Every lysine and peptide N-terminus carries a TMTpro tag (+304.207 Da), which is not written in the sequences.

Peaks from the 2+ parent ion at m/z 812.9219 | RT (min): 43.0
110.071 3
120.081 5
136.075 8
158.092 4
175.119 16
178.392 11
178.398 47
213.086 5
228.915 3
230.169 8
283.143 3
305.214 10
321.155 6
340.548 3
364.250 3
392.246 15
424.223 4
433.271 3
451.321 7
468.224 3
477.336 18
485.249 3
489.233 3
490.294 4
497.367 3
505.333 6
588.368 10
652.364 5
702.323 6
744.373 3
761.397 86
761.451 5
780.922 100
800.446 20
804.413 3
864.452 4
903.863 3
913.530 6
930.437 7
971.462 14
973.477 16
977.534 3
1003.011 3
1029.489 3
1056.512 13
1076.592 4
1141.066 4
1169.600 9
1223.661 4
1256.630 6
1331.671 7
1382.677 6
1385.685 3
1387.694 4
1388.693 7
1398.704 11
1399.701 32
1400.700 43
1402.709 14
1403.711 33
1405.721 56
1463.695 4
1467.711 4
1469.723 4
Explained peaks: imm(F) 120.081, imm(Y) 136.075, y1-17 158.092, y1 175.119, tag ion 305.214, y2-17 321.155, a1 364.250, b1 392.246, int. LYF 424.223, y3-17 468.224, a2 477.336, y3 485.249, int. PDLY 489.233, b2 505.333, b3-64 588.368, b3 652.364, y5-17 744.373, y5 761.397, precursor-64^2 780.922, b5-64 800.446, precursor-17^2 804.413, b5 864.452, b6-64 913.530, y7 973.477, b6 977.534, y8-64 1056.512, b7-64 1076.592, y9-64 1169.600, b8-64 1223.661
Putative peptide: SIM[+15.9949]PDLYFYR
Probability correct: 99%
Calculated mass: 1623.8292 Da
Error: +0.1 ppm
Explained intensity: 51%
Neutral mass: 1623.829 Da
Peptide ends: one end was not made by the enzyme

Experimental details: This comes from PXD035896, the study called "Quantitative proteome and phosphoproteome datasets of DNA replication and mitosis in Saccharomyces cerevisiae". Sampled organism(s): Saccharomyces cerevisiae. Experimental condition: strain: W303; material: cells; genotype: wild type; medium: YEPD (yeast extract, peptone, glucose); method: TMT isobaric labelling. Proteolysis was carried out with trypsin. Fragmentation used: HCD.